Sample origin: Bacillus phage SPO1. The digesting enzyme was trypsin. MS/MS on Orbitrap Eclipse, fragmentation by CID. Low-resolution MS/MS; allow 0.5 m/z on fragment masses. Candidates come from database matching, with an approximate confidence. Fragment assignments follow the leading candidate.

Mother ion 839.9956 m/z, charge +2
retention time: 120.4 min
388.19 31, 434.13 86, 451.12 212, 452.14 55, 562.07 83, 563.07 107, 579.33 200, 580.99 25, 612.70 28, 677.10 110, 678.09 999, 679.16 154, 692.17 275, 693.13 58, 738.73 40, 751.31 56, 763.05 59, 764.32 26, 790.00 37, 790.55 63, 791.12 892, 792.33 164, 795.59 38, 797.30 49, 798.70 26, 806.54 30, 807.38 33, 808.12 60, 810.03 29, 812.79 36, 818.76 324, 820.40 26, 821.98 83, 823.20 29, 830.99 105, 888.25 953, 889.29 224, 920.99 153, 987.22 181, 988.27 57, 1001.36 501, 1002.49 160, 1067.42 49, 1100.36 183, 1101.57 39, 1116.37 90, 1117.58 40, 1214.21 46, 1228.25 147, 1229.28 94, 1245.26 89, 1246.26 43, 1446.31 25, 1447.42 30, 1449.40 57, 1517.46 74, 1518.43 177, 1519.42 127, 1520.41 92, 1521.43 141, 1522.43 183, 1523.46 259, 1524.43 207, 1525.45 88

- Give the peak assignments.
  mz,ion
434.13,b1
451.12,y1
452.14,y1 isotope
562.07,y2-NH3
563.07,b2
678.09,b3
679.16,b3 isotope
692.17,y3
693.13,y3 isotope
763.05,a4
791.12,b4 or y4
830.99,precursor-H2O 2+
888.25,y5
889.29,y5 isotope
987.22,b6
988.27,b6 isotope
1001.36,y6
1002.49,y6 isotope
1100.36,b7
1116.37,y7

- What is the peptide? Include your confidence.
  [+304.2071]-EEDIPVLQK[+304.2071]
Conf.: 99%

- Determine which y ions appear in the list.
  y1, y3, y5, y6 and y7.

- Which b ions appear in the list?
  b1, b2, b3, b6 and b7.

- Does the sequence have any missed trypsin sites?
  No missed cleavages.